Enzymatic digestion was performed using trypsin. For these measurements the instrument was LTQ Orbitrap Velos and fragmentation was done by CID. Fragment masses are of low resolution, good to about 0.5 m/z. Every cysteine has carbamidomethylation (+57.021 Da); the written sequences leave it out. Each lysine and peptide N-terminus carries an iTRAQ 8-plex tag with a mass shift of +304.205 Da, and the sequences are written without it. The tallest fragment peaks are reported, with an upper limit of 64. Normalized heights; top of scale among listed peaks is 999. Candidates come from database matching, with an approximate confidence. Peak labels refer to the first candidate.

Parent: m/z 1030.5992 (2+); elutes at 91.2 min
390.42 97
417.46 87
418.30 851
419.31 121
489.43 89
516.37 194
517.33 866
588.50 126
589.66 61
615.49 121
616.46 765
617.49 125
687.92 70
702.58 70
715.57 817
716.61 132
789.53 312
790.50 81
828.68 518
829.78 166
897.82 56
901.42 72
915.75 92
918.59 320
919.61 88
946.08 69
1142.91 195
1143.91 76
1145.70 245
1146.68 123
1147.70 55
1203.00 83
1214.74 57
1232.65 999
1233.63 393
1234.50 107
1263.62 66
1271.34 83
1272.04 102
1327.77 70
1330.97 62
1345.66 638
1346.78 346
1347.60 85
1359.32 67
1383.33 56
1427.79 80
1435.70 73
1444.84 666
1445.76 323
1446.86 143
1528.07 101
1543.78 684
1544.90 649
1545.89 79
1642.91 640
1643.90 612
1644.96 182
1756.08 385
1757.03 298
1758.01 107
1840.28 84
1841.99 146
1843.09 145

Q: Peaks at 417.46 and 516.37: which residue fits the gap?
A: Difference 98.91, in line with valine (V) (residue mass 99.07).

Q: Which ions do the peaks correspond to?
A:
mz,ion
390.42,a(1)
417.46,y(3)
418.30,b(1)
419.31,b(1) iso1
489.43,a(2)
516.37,y(4)
517.33,b(2)
588.50,a(3)
616.46,b(3)
617.49,b(3) iso1
702.58,y(6)
715.57,b(4)
716.61,b(4) iso1
789.53,y(7)
790.50,y(7) iso1
828.68,b(5)
829.78,b(5) iso1
897.82,b(6)-H2O
901.42,y(8)-NH3
915.75,b(6)
918.59,y(8)
919.61,y(8) iso1
1142.91,b(8)
1143.91,b(8) iso1
1145.70,y(10)
1146.68,y(10) iso1
1214.74,y(11)-H2O
1232.65,y(11)
1233.63,y(11) iso1
1272.04,b(9)
1327.77,y(12)-H2O
1330.97,a(10)
1345.66,y(12)
1346.78,y(12) iso1
1427.79,y(13)-NH3
1444.84,y(13)
1445.76,y(13) iso1
1528.07,b(12)-NH3
1543.78,y(14)
1642.91,y(15)

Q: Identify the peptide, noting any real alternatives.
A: LVVVISNIESGEVLER
Estimated confidence: very high, 99%

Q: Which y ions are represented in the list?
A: y3, y4, y6, y7, y8, y10, y11, y12, y13, y14 and y15.